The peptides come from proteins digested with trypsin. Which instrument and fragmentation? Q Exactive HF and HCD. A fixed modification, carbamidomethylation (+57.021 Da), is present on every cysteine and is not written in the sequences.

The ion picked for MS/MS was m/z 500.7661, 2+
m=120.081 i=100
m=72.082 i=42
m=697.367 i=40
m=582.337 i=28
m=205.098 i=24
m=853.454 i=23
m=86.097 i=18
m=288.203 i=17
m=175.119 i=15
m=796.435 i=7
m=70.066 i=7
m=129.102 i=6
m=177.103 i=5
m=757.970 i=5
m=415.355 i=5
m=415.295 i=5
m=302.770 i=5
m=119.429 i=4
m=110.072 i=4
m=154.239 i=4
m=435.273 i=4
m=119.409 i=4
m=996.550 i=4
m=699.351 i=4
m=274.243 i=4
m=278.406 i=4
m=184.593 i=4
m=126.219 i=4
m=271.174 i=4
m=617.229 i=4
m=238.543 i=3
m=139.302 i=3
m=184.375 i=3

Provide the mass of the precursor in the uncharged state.
Using (m/z − 1.00728) × 2, the mass is 999.518 Da.

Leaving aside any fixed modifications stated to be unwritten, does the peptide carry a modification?
No modifications to list.

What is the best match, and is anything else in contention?
FGVDFFIR
Match confidence: confident, 99%

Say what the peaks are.
y1 175.119; y2 288.203; y3 435.273; y4 582.337; y5 697.367; y6 796.435; y7 853.454; b2 205.098; y2-NH3 271.174; a2 177.103; V immonium 72.082; L/I immonium 86.097; F immonium 120.081

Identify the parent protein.
Serine protease K12H4.7 (Dmel\CG9953, Q9VS02), residues 394 to 401 (shared; other genes: 1).

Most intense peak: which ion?
The ion observed at m/z 120.081 is F immonium. It represents the immonium ion of phenylalanine.

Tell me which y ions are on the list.
y1, y2, y3, y4, y5, y6 and y7.